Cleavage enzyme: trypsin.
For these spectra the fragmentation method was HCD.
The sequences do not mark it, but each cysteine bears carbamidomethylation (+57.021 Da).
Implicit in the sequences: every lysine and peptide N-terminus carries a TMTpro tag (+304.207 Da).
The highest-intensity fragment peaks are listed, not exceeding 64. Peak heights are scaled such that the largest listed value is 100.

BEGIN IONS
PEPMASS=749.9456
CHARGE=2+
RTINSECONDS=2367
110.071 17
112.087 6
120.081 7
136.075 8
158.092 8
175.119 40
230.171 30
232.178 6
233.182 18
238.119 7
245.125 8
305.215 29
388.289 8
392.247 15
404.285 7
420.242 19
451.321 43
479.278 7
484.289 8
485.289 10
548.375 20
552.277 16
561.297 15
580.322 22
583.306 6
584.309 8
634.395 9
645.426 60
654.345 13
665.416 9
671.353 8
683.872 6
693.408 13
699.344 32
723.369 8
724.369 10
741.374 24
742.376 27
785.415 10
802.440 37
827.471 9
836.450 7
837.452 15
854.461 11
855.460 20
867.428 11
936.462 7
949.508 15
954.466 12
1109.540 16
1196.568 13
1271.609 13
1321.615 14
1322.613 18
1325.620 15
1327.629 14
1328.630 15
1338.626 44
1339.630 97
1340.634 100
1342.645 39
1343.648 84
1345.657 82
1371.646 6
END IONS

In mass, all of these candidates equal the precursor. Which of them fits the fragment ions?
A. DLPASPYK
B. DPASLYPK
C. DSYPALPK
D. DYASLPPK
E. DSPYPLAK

D, i.e. DYASLPPK. How many b and y ions match? 2 for A, 3 for B, 3 for C, 8 for D and 2 for E.

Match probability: 90%
Annotation: 451.321: y1 +K, 548.375: y2 +P, 645.426: y3 +P, 420.242: b1 +D, 583.306: b2 +Y, 654.345: b3 +A, 741.374: b4 +S, 854.461: b5 +L, 723.369: b4-18, 836.450: b5-18, 392.247: a1, 136.075: immonium Y, 305.215: tag ion
Looks chimeric with: SCFPASLTASR, charge 2, m/z 750.89; its peaks: 175.119: y1, 552.277: b2, 699.344: b3, 802.440: y8, 949.508: y9, 954.466: b6, 1109.540: y10